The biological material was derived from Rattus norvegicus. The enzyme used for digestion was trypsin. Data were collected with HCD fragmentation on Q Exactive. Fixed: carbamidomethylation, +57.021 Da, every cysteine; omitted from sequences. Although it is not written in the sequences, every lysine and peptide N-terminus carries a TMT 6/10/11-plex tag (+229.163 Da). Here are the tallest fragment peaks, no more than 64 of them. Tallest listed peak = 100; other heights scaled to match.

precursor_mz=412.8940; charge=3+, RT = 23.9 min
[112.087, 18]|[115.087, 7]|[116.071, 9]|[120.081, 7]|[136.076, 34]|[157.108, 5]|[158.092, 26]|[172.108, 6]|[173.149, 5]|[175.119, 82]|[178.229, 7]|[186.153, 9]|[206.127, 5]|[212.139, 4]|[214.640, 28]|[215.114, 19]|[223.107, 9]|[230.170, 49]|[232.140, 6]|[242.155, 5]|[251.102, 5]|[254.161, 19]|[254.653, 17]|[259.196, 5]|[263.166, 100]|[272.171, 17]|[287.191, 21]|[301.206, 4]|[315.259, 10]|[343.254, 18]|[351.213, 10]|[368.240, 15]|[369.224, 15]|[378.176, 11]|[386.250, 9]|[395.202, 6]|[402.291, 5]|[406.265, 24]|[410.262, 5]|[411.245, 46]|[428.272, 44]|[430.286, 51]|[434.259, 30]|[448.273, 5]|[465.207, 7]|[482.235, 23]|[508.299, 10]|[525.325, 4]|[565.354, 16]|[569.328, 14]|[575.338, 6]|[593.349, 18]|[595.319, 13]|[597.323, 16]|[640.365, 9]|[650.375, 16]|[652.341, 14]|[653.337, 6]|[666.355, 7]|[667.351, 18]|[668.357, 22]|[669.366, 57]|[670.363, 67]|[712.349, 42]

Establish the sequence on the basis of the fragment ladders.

With a charge of 3+, the precursor at m/z 412.8940 amounts to 1235.660 Da as a neutral molecule.

For the y series, read from the C-terminus and start from water plus a proton (19.018):
y1 175.119: +156.101 = R
y3 428.272: +253.153 = perhaps P + R (order unknown)
y4 525.325: +97.053 = P
Subtracting the last y ion from MH+: 711.34 = an unassigned stretch

The b ions, taken from the N-terminus, build up from a proton (1.007):
b1 287.191: +286.184 = G with the terminal +229.16
b2 434.259: +147.068 = F
b3 597.323: +163.064 = Y
b4 712.349: +115.026 = D

Partial sequence: GFYDP[253.153 Da]R.

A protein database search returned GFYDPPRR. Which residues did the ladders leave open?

PR accounts for the 253.153 gap (calc. 253.154).
Peptide mass: 1235.661 Da (calculated).

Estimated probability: 0.99
Ions assigned:
112.087 → imm R-NH3
120.081 → imm F
136.076 → imm Y
157.108 → y1-H2O
158.092 → y1-NH3
175.119 → y1
206.127 → y3-NH3++
214.640 → y3++
230.170 → intact tag
254.161 → int. PR
254.653 → y4-NH3++
259.196 → a1
263.166 → y4++
287.191 → b1
351.213 → int. PPR
406.265 → a2
410.262 → y3-H2O
411.245 → y3-NH3
428.272 → y3
434.259 → b2
508.299 → y4-NH3
525.325 → y4
569.328 → a3
597.323 → b3
712.349 → b4